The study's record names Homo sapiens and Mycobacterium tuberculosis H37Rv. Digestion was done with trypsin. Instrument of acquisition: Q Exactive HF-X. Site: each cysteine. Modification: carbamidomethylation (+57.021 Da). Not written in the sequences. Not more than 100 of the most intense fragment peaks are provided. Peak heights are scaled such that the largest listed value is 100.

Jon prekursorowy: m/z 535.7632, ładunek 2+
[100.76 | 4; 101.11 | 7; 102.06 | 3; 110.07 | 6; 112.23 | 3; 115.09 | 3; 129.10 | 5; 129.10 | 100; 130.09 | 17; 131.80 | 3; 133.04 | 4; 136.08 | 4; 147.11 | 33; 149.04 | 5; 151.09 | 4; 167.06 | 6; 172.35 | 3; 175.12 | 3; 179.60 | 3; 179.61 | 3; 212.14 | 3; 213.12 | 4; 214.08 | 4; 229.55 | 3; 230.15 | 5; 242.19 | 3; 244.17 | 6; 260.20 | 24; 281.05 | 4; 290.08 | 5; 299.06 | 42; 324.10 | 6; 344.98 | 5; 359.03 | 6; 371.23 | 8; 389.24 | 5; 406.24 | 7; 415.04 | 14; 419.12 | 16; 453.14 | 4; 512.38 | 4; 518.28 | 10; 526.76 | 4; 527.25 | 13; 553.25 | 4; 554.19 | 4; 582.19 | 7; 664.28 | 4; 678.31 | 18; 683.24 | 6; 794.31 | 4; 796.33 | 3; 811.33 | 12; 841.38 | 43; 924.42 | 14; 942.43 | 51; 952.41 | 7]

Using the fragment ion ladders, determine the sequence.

The uncharged mass of the precursor at m/z 535.7632 (2+) is 1069.512 Da.

y ladder (C-terminus first), start = water + proton (19.018):
y1 147.11: +128.09 = K
y2 260.20: +113.09 = L/I
y3 389.24: +129.04 = E
y4 518.28: +129.04 = E
y5 678.31: +160.03 = C(+57.02)
y6 841.38: +163.07 = Y
y7 942.43: +101.05 = T
The last y ion falls 128.09 short of MH+, which corresponds to K

Series: b; read from: N-terminus; start: a proton (1.007):
b2 230.15: +229.14 = a gap that fits K + T (order open)
b4 553.25: +323.10 = a gap that fits C(+57.02) + Y (order open)
b6 811.33: +258.08 = maybe E + E
b7 924.42: +113.09 = L/I
End of the b ladder to MH+ - H2O: 128.09 = K

Matched peptide: KTYCEELK. Calculated mass: 1069.511 Da. The masses do not tell L from I, so that choice is not read from the ladders.

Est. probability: 99%
Matched peaks:
a1	101.11
imm E	102.06
y1-H2O	129.10
y1-NH3	130.09
imm C(cam)	133.04
imm Y	136.08
y1	147.11
b2-H2O	212.14
b2-NH3	213.12
b2	230.15
y2-H2O	242.19
y2	260.20
internal CE	290.08
internal YC	324.10
y3-H2O	371.23
y3	389.24
internal CEE	419.12
internal YCE	453.14
y4	518.28
precursor-H2O 2+	526.76
precursor-NH3 2+	527.25
b4	553.25
internal TYCE	554.19
internal YCEE	582.19
b5-H2O	664.28
y5	678.31
b6-NH3	794.31
b6	811.33
y6	841.38
b7	924.42
y7	942.43